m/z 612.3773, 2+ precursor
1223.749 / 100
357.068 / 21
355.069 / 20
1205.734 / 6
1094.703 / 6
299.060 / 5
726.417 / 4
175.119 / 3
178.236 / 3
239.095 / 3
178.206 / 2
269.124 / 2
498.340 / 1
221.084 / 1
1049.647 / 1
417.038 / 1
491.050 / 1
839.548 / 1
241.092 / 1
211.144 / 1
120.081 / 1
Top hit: ERVELVPLLR
Posterior probability: 90%
PTMs: none | Chemical formula: C55H98N16O15 | Precursor mass error: +0.2 ppm | Explained intensity: 64% | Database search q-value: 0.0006 | Protein: AH receptor-interacting protein (LOC113501883, A0A7E5WE95) | Stretches of unproven order: R2-V3, E4-V6, P7-L9
Ions assigned:
175.119,y(1)+
498.340,y(4)+
839.548,y(7)+
1094.703,y(9)+
726.417,b(6)+
1049.647,b(9)+
269.124,b(2)-NH3+
1223.749,parent+

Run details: Species listed for the study: Spodoptera frugiperda and Trichoplusia ni. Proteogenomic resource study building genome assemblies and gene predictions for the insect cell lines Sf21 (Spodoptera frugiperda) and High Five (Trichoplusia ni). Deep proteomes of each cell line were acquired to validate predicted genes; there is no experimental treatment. Sample details: strain: High Five; material: cells; extract: tryptic peptides, high pH reversed-phase prefractionated; method: MaxQuant Andromeda peak list, HCD FTMS. Proteolysis was carried out with trypsin. The peak lists were processed by MaxQuant, which moves fragments of known charge to their 1+ m/z.